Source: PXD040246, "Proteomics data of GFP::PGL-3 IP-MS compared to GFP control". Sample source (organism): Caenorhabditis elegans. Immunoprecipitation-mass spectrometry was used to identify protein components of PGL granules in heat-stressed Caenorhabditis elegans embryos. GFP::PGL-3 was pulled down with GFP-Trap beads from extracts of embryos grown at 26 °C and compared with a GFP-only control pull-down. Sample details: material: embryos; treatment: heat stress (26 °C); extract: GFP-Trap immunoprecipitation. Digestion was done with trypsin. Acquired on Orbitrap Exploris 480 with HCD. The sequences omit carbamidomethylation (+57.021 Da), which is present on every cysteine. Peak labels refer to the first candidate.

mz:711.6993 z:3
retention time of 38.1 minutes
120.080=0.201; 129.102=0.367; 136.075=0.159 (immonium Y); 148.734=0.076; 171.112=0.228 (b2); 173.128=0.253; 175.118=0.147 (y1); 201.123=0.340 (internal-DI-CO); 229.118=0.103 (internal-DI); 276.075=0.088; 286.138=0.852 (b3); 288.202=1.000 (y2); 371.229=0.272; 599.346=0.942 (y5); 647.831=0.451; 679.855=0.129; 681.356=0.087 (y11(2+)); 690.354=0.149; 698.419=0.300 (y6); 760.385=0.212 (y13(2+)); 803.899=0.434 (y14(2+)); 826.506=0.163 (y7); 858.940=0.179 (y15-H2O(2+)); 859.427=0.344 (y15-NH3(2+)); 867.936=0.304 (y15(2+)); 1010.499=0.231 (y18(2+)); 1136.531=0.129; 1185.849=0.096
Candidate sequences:
1. IGDIQSSADYEQKVPVDIR: 99%
Molecular formula: C92H149N25O33
Precursor error: +0.5 ppm
Matched intensity: 73%
Protein match: Valine--tRNA ligase (glp-4, Q9U1Q4)
Protein positions: 1004-1022
Protein's organism: Caenorhabditis elegans
Neutral mass: 2132.076 Da
Order taken from the database: S7-A8, D9-Q12, P15-D17